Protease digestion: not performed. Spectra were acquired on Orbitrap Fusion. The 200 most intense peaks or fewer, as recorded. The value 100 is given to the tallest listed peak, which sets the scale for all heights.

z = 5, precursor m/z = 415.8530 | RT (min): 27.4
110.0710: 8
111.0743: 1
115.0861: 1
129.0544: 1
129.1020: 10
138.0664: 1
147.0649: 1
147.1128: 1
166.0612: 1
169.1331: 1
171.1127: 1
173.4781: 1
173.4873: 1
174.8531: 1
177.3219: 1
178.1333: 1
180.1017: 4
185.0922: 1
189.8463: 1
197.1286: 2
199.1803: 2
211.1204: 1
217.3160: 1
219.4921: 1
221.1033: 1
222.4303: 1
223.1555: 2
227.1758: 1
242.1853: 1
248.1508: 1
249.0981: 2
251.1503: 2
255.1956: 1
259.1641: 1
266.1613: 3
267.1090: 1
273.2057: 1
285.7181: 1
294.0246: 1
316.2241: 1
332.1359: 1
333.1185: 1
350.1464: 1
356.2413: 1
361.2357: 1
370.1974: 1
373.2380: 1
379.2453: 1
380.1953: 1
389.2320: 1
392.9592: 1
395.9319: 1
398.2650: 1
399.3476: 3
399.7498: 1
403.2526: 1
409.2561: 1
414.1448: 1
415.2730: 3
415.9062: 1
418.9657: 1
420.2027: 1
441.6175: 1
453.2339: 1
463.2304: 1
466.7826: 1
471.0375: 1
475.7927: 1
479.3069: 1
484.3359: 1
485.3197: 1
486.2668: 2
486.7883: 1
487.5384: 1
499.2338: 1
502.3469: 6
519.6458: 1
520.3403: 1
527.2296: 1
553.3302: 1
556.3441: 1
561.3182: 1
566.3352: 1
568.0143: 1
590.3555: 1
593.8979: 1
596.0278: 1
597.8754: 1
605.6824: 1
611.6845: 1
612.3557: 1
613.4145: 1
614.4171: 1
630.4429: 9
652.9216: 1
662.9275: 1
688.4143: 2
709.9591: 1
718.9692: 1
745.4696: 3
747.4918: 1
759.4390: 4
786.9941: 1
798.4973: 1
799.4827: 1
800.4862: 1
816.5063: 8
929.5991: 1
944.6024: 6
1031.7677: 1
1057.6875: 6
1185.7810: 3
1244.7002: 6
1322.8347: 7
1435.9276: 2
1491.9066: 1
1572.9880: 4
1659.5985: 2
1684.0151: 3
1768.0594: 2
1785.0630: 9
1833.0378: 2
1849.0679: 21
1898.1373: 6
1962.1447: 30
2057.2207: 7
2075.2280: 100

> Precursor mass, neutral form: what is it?
The calculation (m/z − 1.00728) × 5 returns 2074.229 Da.

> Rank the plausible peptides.
ILM[Oxidation]EHIHKLKADKARKK
Confidence: confident, 99%

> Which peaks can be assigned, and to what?
p: 2075.2280
y(16): 1962.1447
y(15): 1849.0679
y(1)-H2O: 129.1020
y(15)-CH4SO: 1785.0630
y(5): 630.4429
immonium H: 110.0710
y(7): 816.5063
y(11): 1322.8347
y(16)-CH4SO: 1898.1373
y(8): 944.6024
y(9): 1057.6875
y(4): 502.3469
y(13): 1572.9880
y(6): 745.4696
y(14)-H2O: 1684.0151
y(10): 1185.7810
y(12): 1435.9276
a(2): 199.1803
y(7)-NH3: 799.4827
internal-LM[Oxidation]EH: 527.2296
y(11)^3: 441.6175
y(7)-H2O: 798.4973
y(4)-NH3: 485.3197
internal-M[Oxidation]EH: 414.1448
y(4)-H2O: 484.3359
y(5)-NH3: 613.4145
y(11)-H2O^2: 652.9216
internal-IHK: 379.2453
y(14)^3: 568.0143
y(7)-H2O^2: 399.7498
y(13)^2: 786.9941
y(12)-NH3^2: 709.9591
y(9)-H2O^2: 520.3403
b(2): 227.1758
internal-KAR: 356.2413
y(10)^3: 395.9319
y(6)^2: 373.2380
internal-EHI: 380.1953
y(1): 147.1128
y(5)-NH3 13C: 614.4171
immonium H 13C: 111.0743
y(7)-NH3 13C: 800.4862

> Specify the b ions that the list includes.
b2.